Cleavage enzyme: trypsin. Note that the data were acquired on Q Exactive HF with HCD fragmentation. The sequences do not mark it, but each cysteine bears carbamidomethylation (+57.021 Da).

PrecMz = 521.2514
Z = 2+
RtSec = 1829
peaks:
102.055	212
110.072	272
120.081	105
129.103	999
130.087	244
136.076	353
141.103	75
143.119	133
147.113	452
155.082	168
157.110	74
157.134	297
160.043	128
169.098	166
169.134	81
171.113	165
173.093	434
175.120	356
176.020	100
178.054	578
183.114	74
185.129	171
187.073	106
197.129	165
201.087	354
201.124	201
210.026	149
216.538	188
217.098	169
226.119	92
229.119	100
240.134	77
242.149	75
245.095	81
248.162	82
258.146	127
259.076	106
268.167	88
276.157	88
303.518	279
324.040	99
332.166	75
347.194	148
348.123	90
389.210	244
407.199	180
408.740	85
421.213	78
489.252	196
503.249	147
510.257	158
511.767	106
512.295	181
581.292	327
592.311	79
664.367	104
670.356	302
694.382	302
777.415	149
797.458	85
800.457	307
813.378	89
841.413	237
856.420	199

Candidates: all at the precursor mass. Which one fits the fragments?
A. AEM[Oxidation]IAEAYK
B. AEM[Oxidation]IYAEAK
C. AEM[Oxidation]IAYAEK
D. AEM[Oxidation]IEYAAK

C: AEM[Oxidation]IAYAEK. How many b and y ions match? 8 for A, 8 for B, 10 for C and 7 for D.

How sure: confident
What each peak is:
| m/z | ion |
|---|---|
| 129.10 | y1-H2O |
| 147.11 | y1 |
| 173.09 | a2 |
| 201.09 | b2 |
| 136.08 | immonium Y |
| 581.29 | y5 |
| 694.38 | y6 |
| 389.21 | y7-CH4SO 2+ |
| 130.09 | y1-NH3 |
| 841.41 | y7 |
| 102.06 | immonium E |
| 489.25 | precursor-CH4SO 2+ |
| 510.26 | y4 |
| 777.42 | y7-CH4SO |
| 347.19 | y3 |
| 258.15 | y2-H2O |
| 348.12 | b3 |
| 276.16 | y2 |
| 421.21 | y7 2+ |
| 332.17 | int M[Oxidation]IA |